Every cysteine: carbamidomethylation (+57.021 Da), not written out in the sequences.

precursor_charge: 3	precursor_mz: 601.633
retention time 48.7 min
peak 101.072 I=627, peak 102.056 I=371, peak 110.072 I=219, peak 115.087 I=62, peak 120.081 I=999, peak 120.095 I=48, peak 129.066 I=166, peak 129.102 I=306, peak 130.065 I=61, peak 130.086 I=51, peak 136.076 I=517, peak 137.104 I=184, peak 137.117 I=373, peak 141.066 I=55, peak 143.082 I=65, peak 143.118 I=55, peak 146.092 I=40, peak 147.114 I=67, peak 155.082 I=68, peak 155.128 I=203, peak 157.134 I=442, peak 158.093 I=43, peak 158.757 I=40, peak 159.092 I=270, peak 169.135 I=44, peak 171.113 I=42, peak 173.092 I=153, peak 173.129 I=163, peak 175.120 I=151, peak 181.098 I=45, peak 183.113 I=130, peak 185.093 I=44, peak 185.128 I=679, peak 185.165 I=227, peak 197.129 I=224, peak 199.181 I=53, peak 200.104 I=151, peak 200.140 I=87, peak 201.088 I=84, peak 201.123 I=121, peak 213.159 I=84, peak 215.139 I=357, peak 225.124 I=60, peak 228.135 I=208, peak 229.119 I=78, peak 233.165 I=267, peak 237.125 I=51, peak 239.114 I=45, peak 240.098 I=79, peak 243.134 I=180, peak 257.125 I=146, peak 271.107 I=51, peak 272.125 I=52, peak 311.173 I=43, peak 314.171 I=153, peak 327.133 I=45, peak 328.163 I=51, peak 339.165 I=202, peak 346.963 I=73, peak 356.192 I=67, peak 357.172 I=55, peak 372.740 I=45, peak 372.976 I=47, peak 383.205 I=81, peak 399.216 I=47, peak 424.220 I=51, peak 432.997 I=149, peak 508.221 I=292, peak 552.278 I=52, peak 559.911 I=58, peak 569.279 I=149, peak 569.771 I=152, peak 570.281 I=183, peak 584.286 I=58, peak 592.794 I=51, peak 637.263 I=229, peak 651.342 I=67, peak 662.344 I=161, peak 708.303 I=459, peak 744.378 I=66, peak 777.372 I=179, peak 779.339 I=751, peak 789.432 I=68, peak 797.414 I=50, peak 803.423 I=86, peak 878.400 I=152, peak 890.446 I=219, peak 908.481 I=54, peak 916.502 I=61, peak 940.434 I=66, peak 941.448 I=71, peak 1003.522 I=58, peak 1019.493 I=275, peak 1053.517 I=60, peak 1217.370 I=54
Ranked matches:
* ELAQQVQQVAAEYCR[Label:13C(6)15N(4)] - 99%
Formula: C69[13C]6H121N19[15N]4O26S; Calculated mass: 1801.8657 Da; Explained intensity: 37%; Bonds covered: 10 of 14; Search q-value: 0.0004; Protein match: Probable ATP-dependent RNA helicase DDX5 (DDX5, P17844); Position in protein: 178-192; Neutral mass: 1801.877 Da; Residues the ladder does not order: E1-L2, V6-Q7, Y13-C14
Marked peaks:
185.128 → y1
508.221 → y3
637.263 → y4
708.303 → y5
779.339 → y6
878.400 → y7
243.134 → b2
314.171 → b3
570.281 → b5
797.414 → b7
225.124 → b2-18
424.220 → b4-18
552.278 → b5-18
651.342 → b6-18
102.056 → a1
215.139 → a2
272.125 → int AAE
328.163 → int AQQ
356.192 → int QQV
101.072 → Q immonium
136.076 → Y immonium

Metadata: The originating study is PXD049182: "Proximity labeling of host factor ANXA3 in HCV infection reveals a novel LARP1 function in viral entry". Sample details: organism: Homo sapiens; hepatitis C virus; strain: Huh7.5; material: cell lysate streptavidin pull-down; extract: biotinylated proteins, streptavidin enrichment, in-gel trypsin digest. Proteins were proteolysed with trypsin. Spectra from Q Exactive, fragmentation method HCD.